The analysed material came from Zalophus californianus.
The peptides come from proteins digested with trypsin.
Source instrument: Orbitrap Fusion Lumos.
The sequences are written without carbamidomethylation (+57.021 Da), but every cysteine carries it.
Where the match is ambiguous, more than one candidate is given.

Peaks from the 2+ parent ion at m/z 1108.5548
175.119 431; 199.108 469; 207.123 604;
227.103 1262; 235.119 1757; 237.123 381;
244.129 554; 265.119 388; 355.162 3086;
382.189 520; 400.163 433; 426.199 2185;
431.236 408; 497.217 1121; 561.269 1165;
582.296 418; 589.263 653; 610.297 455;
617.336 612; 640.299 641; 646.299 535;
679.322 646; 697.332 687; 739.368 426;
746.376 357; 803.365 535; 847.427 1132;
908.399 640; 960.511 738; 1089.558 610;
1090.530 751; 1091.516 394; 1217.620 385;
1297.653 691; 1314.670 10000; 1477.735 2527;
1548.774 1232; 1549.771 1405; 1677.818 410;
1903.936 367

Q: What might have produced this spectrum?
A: VDVPEQAYPQEITESVNAAR
Probability: 90%

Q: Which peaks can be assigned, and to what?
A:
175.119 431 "y1"; 199.108 469 "int(PE-CO)"; 207.123 604 "n/a";
227.103 1262 "int(PE)"; 235.119 1757 "n/a"; 237.123 381 "n/a";
244.129 554 "n/a"; 265.119 388 "n/a"; 355.162 3086 "int(PEQ)";
382.189 520 "n/a"; 400.163 433 "n/a"; 426.199 2185 "int(PEQA)";
431.236 408 "y4"; 497.217 1121 "n/a"; 561.269 1165 "n/a";
582.296 418 "n/a"; 589.263 653 "int(PEQAY)"; 610.297 455 "n/a";
617.336 612 "y6"; 640.299 641 "n/a"; 646.299 535 "n/a";
679.322 646 "n/a"; 697.332 687 "n/a"; 739.368 426 "b7";
746.376 357 "y7"; 803.365 535 "n/a"; 847.427 1132 "y8";
908.399 640 "n/a"; 960.511 738 "y9"; 1089.558 610 "y10";
1090.530 751 "n/a"; 1091.516 394 "n/a"; 1217.620 385 "y11";
1297.653 691 "y12-NH3"; 1314.670 10000 "y12"; 1477.735 2527 "y13";
1548.774 1232 "y14"; 1549.771 1405 "y14 M+1"; 1677.818 410 "n/a";
1903.936 367 "n/a"

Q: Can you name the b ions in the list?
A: b7.

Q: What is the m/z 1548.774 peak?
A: m/z 1548.774, ion y14, the last 14 residues (AYPQEITESVNAAR), charge 1+.

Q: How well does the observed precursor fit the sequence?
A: The calculated m/z equals 1108.5451; accordingly, the error equals +8.7 ppm.

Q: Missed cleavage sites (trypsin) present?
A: Missed cleavages: none.